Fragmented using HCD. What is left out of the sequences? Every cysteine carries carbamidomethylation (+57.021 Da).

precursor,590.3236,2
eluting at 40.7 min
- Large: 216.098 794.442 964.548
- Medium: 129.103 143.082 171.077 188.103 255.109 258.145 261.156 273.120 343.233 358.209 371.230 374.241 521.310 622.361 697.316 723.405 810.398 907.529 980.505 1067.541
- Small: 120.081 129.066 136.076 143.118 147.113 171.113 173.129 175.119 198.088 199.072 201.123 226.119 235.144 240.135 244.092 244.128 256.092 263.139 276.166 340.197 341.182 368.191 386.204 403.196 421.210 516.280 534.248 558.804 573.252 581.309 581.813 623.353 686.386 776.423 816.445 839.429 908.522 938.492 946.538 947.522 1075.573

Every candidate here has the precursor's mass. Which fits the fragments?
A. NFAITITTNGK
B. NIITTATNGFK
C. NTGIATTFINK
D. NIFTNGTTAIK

The answer is NTGIATTFINK, option C. Matched fragment ions of the b and y series: 1 for A, 2 for B, 12 for C and 1 for D.

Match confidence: 0.99
Ions assigned:
* 120.081 = imm. F
* 129.103 = y1-H2O
* 143.118 = int GI-CO
* 147.113 = y1
* 171.113 = int GI
* 188.103 = a2
* 198.088 = b2-H2O
* 199.072 = b2-NH3
* 216.098 = b2
* 244.128 = y2-NH3
* 255.109 = b3-H2O
* 256.092 = b3-NH3
* 261.156 = y2
* 273.120 = b3
* 358.209 = a4
* 368.191 = b4-H2O
* 374.241 = y3
* 386.204 = b4
* 421.210 = int ATTF
* 521.310 = y4
* 581.813 = p-NH3++
* 622.361 = y5
* 723.405 = y6
* 794.442 = y7
* 907.529 = y8
* 946.538 = y9-H2O
* 947.522 = y9-NH3
* 964.548 = y9